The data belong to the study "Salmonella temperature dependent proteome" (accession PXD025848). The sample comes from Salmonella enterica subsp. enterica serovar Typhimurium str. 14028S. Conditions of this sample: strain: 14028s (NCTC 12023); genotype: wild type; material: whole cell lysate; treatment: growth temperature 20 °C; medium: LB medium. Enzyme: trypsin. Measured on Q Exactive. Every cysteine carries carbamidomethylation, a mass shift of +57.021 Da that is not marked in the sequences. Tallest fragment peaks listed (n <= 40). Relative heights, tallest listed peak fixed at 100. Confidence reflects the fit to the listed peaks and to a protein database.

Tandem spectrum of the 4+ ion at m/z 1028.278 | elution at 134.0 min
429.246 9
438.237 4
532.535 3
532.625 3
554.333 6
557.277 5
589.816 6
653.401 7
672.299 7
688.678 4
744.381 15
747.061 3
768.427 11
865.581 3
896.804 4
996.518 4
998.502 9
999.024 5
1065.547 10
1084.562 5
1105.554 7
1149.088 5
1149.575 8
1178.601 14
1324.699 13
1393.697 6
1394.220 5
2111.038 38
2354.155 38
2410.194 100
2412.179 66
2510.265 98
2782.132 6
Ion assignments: 429.246 -> y4 | 998.502 -> y18^2+ | 2111.038 -> y19 +D | 1105.554 -> y20^2+ +V | 1149.088 -> y21^2+ +S | 2354.155 -> y22 +G | 2510.265 -> y24 +VG | 1393.697 -> y26^2+ +YL | 554.333 -> b6 | 653.401 -> b7 +V | 768.427 -> b8 +D | 996.518 -> b10 +PM | 1324.699 -> b13 +SLQ | 438.237 -> b5-17 | 1065.547 -> b11-18 | 1178.601 -> b12-18 | 557.277 -> PMSLQ internal
Leading candidate: QGVGLVVDPMSLQYLVGGSVDYTEGLEGSRFIVTNPNAK (90%)
Chemical formula: C182H289N47O59S | Bonds covered: 12 of 38